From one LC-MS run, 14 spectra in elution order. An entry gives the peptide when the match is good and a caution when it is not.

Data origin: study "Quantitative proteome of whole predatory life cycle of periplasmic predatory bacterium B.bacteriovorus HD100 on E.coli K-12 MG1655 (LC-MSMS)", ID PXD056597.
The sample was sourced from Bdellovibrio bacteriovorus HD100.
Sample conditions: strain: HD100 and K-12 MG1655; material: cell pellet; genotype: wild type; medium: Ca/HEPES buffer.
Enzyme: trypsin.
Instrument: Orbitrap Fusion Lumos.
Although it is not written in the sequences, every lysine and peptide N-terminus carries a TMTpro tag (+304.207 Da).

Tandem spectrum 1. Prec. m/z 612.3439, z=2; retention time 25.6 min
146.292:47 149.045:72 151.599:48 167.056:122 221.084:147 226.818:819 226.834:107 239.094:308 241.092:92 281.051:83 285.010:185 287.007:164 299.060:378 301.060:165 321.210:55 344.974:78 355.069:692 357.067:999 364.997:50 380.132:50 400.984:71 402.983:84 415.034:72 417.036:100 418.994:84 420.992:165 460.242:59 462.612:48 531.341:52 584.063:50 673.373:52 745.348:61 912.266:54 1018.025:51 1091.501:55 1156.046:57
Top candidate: no confident match

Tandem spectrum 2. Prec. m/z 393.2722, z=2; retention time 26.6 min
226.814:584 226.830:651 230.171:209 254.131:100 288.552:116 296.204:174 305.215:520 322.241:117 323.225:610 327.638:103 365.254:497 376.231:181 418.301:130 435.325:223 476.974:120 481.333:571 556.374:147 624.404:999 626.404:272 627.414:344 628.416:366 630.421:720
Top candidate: no reliable match

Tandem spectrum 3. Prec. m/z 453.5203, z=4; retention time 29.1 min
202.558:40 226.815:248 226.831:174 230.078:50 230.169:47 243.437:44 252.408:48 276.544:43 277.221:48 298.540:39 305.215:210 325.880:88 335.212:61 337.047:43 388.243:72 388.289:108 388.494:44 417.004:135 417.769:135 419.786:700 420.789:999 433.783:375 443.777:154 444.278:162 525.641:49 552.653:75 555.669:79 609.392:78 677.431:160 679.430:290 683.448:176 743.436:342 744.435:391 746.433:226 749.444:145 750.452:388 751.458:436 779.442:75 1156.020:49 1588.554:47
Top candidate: unassigned

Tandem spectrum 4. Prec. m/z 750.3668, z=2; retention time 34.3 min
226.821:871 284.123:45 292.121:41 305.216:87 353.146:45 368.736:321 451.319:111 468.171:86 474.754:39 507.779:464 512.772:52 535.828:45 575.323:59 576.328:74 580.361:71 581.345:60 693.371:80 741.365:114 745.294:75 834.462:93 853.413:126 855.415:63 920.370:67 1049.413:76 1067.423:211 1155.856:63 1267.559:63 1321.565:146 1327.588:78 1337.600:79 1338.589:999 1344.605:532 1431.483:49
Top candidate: unknown

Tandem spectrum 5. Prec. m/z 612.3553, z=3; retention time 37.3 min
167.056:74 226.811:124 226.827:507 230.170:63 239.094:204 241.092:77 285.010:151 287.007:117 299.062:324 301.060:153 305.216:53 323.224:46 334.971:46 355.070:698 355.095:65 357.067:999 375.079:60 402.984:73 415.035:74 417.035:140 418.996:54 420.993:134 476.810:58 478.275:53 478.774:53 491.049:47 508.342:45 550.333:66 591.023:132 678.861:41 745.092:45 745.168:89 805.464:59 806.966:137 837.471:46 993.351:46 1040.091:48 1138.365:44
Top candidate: unassigned

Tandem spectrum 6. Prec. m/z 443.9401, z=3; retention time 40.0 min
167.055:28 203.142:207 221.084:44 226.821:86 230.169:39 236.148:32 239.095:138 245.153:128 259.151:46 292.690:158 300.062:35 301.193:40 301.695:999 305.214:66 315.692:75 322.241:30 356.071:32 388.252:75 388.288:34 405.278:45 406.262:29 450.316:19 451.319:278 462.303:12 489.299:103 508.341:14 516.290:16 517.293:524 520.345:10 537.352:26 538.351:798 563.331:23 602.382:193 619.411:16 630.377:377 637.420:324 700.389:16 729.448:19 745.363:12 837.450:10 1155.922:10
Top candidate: no confident match

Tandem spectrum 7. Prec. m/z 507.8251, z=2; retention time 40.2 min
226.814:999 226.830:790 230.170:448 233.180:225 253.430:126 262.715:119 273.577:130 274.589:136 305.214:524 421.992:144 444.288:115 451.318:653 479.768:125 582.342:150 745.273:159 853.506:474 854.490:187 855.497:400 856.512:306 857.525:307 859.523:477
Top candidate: unassigned

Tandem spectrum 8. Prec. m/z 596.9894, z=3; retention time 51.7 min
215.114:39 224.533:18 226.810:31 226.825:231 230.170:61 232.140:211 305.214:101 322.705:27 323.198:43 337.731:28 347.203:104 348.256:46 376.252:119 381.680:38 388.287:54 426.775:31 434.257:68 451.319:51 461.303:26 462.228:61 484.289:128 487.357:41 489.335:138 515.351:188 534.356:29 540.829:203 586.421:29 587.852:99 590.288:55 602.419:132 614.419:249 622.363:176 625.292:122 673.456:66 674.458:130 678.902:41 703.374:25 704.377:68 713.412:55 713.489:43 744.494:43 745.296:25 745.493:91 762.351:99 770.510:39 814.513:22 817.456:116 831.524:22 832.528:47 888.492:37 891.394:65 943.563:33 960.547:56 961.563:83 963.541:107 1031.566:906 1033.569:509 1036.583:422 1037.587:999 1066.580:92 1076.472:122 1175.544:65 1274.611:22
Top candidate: unidentified
Some peaks fit a peptide that may have been co-isolated: ALIAASEGR/2 at m/z 596.35, with 232.14 = y2, 489.34 = b2, 590.29 = y6, 602.42 = b3, 673.46 = b4, 703.37 = y7, 744.49 = b5, 831.52 = b6

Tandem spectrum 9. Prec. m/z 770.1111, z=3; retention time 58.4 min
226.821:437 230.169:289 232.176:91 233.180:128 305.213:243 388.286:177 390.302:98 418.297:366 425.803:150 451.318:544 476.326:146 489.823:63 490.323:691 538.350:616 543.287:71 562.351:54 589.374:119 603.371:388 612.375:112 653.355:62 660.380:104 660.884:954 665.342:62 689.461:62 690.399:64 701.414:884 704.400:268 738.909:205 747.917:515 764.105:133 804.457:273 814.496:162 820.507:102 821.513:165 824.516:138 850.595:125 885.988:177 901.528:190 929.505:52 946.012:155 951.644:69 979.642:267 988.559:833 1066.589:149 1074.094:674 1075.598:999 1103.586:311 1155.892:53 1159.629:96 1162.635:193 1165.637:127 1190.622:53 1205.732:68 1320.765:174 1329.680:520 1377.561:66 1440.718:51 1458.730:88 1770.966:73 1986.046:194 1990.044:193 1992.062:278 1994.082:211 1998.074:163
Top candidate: none found

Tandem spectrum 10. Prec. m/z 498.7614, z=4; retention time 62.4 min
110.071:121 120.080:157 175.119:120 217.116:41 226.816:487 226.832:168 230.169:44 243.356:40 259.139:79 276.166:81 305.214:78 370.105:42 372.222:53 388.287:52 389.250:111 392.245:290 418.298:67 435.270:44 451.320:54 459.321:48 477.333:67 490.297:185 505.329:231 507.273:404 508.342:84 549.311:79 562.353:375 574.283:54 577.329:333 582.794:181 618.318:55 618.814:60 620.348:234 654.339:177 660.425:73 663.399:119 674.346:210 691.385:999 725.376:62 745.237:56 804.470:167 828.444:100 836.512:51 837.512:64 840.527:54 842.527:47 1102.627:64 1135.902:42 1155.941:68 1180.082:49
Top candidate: unidentified

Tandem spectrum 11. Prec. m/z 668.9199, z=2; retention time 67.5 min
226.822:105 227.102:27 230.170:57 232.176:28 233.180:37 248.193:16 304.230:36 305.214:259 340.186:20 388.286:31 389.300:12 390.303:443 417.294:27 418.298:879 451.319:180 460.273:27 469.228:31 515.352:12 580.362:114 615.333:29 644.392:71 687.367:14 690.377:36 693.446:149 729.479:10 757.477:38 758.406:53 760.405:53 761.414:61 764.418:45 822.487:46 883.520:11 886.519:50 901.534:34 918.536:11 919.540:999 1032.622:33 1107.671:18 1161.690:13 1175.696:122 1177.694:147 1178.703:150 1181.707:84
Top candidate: not identified

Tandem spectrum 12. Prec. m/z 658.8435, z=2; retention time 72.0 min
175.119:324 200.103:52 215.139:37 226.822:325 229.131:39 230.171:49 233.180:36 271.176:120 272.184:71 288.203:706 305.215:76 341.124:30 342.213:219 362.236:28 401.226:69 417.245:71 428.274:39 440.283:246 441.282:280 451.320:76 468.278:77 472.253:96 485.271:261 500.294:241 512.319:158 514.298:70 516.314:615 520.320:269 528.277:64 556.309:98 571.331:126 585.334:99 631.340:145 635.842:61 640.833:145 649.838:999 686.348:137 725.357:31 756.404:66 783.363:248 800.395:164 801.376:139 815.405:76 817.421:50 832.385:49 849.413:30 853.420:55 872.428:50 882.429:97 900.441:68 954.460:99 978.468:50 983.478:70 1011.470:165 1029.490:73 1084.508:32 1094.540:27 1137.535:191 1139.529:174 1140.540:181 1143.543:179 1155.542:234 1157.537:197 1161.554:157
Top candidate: unassigned

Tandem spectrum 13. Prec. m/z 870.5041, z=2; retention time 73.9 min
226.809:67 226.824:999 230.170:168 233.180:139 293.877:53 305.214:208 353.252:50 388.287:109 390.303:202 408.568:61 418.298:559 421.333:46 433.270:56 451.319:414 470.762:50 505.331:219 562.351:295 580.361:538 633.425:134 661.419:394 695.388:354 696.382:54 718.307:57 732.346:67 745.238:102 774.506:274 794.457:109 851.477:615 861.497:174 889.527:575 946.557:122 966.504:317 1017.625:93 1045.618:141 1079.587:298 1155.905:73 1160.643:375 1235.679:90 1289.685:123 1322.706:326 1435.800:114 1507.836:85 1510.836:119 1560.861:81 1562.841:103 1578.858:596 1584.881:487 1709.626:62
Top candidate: LAVENLTDEK [possible]
Annotation: 418.30 = b1, 580.36 = y2, 451.32 = y1, 1160.64 = b8, 695.39 = y3, 1322.71 = y9, 562.35 = y2-H2O, 305.21 = intact tag, 390.30 = a1, 861.50 = precursor-H2O^2, 1045.62 = b7, 1289.69 = b9, 1017.63 = a7

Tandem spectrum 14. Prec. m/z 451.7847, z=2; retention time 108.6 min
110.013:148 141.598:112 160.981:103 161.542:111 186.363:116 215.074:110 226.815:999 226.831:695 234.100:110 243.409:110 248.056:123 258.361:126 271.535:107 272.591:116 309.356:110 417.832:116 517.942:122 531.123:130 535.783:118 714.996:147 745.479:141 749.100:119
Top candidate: no reliable match